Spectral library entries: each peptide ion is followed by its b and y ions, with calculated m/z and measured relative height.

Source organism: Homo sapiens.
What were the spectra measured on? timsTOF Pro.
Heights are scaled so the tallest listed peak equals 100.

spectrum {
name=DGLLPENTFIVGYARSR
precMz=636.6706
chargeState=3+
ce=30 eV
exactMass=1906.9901
# mz|I(rel) %|annotation
286.140|54|b3
399.224|45|b4
585.325|49|y10 2+
709.374|100|y6
755.394|60|y13 2+
811.936|50|y14 2+
}

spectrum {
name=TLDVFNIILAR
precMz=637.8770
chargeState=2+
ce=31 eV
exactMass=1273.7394
# mz|I(rel) %|annotation
246.156|29|y2
330.166|100|b3
359.240|49|y3
429.234|59|b4
472.324|91|y4
576.303|46|b5
585.408|13|y5
699.451|98|y6
803.430|36|b7
846.520|100|y7
945.588|56|y8
1060.615|88|y9
1173.699|52|y10
}

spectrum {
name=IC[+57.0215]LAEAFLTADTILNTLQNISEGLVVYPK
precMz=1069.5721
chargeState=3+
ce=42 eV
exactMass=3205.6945
# mz|I(rel) %|annotation
274.122|45|b2
387.206|16|b3
407.229|100|y3
458.243|46|b4
506.297|27|y4
587.286|55|b5
605.366|89|y5
658.323|21|b6
673.869|37|y12 2+
775.471|9|y7
805.391|50|b7
894.499|39|y16 2+
918.475|19|b8
951.041|51|y17 2+
991.546|30|y9
1019.523|18|b9
1090.560|34|b10
1104.630|23|y10
1205.587|35|b11
1218.673|22|y11
1306.635|34|b12
1346.731|12|y12
1419.719|23|b13
1459.816|43|y13
1532.803|17|b14
1560.863|51|y14
1674.906|21|y15
}

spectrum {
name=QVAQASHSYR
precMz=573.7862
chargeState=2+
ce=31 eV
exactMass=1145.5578
# mz|I(rel) %|annotation
425.214|88|y3
562.273|12|y4
649.305|33|y5
720.342|69|y6
722.358|12|b7
848.401|43|y7
919.438|100|y8
}

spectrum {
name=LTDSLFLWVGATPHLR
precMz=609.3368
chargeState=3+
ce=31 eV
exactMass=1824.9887
# mz|I(rel) %|annotation
215.139|54|b2
425.262|64|y3
425.748|100|y8 2+
522.315|14|y4
623.362|69|y5
677.350|40|b6
694.399|30|y6
751.421|70|y7
850.489|10|y8
976.514|23|b8
1036.569|16|y9
}